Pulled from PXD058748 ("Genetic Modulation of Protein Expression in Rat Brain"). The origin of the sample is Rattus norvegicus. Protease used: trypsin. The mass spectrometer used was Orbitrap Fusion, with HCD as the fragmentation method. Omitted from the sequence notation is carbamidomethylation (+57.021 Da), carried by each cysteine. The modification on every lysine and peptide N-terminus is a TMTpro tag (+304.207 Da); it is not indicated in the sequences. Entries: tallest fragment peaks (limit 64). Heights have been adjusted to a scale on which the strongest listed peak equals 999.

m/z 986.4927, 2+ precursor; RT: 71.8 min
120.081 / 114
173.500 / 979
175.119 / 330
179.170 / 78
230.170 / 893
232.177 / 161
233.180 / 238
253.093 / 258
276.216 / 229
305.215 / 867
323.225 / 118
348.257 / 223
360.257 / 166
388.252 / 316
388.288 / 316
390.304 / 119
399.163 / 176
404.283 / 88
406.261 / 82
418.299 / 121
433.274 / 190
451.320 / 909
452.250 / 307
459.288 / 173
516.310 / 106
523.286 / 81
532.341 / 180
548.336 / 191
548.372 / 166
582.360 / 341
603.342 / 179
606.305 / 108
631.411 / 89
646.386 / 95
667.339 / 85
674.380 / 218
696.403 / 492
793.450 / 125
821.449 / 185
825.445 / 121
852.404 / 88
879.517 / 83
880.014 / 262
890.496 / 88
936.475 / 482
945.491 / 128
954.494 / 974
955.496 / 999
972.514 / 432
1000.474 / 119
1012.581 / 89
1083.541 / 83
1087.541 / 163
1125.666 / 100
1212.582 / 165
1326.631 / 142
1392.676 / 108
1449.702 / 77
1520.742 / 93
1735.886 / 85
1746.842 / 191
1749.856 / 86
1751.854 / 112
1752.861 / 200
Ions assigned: Imm-F at 120.081, cleaved tag at 305.215, y1 at 451.320, b1 at 452.250, b2-64 at 459.288, b3-64 at 516.310, b2 at 523.286, y2 at 582.360, b4-64 at 603.342, b4 at 667.339, b5-64 at 674.380, y3 at 696.403, b6-64 at 821.449, y4 at 825.445, b7-64 at 936.475, parent-64^2 at 954.494, y5-17 at 955.496, y5 at 972.514, b7 at 1000.474, b8-64 at 1083.541, y6 at 1087.541, b9-64 at 1212.582, b10-64 at 1326.631, y9 at 1392.676, y10 at 1449.702, y11 at 1520.742
Peptide call: M[Oxidation]AGSAFDFENMK - high, 99%
PTMs: oxidation on M1 | Chemical formula: C74[13C]14H136N16[15N]4O26S2 | Calculated mass: 1970.9727 Da | Precursor mass error: -0.9 ppm | Matched intensity: 52% | Bond coverage: 10 of 11 | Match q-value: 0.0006 | Protein match: Rab GDP dissociation inhibitor alpha (Gdi1, P50398) | Position in protein: 424-435 | Species: Rattus norvegicus